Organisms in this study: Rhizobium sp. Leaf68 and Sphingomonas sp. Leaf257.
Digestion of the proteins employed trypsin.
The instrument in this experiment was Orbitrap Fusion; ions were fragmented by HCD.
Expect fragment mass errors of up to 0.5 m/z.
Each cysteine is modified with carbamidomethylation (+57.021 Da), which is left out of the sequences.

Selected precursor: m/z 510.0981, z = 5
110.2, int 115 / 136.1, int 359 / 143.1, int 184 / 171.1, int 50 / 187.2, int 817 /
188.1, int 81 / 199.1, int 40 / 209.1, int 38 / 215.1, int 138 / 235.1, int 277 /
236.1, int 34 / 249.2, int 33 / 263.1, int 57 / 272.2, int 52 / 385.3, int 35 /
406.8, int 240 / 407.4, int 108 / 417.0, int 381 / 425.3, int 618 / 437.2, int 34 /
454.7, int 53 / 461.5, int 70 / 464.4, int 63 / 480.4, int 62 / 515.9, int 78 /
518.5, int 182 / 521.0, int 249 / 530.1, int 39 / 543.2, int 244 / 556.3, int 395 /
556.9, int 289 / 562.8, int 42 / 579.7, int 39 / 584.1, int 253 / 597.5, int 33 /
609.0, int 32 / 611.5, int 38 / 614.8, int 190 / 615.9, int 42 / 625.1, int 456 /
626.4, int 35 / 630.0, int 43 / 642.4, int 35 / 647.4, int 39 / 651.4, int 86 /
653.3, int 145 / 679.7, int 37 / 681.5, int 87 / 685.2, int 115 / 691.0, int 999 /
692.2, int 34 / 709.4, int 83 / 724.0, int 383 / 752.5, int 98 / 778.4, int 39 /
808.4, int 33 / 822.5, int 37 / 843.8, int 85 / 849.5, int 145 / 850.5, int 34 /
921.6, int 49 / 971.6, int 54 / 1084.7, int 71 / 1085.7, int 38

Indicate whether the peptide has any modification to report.
No, there is none to report.

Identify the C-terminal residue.
Residue: arginine (R).

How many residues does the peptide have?
23 amino acid residues.

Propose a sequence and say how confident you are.
TLYVIDRPAGVLHALDAVTLRPR, very strong, 99%

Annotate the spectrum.
- imm H, 110.2
- imm Y, 136.1
- a2, 187.2
- b2, 215.1
- y2, 272.2
- y7++, 406.8
- y11+++, 417.0
- y8++, 464.4
- y9++, 521.0
- y10++, 556.3
- y17+++, 614.8
- y11++, 625.1
- y5, 642.4
- y18+++, 653.3
- y12++, 681.5
- y19+++, 691.0
- b13-H2O++, 709.4
- y20+++, 724.0
- y16++, 843.8
- y17++, 921.6

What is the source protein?
YncE family protein (N4G62_04175, A0ABU5LMQ9, Sphingomonas sanguinis), residues 222 to 244; the same sequence is also encoded elsewhere (other genes: 1).